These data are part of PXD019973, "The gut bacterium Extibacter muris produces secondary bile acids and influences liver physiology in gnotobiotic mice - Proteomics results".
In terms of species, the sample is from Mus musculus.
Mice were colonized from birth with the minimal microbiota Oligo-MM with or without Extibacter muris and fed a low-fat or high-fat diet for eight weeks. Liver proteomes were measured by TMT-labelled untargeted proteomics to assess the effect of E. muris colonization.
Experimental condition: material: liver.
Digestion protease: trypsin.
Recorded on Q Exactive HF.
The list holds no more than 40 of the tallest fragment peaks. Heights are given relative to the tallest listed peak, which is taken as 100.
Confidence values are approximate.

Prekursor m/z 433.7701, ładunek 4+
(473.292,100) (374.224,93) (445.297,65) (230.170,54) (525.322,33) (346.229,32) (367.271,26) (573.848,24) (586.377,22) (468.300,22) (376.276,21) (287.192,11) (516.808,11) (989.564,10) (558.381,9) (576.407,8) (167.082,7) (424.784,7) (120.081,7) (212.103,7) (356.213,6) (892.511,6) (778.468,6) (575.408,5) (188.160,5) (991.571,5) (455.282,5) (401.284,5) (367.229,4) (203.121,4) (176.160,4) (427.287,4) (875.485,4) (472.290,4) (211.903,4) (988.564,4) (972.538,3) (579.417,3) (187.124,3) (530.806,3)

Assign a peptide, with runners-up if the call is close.
- [TMT6plex]-GSVLPNSDK[TMT6plex]K[TMT6plex] (99%)

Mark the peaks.
  473.292 b3
  374.224 b2
  445.297 a3
  230.170 intact tag
  525.322 y5++
  346.229 a2
  367.271 y2++
  573.848 y6++
  586.377 b4
  468.300 y4++
  376.276 y1
  287.192 b1
  516.808 y5-NH3++
  558.381 a4
  424.784 y3++
  212.103 internal PN
  356.213 b2-H2O
  455.282 b3-H2O

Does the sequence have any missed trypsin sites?
1 missed, following K9.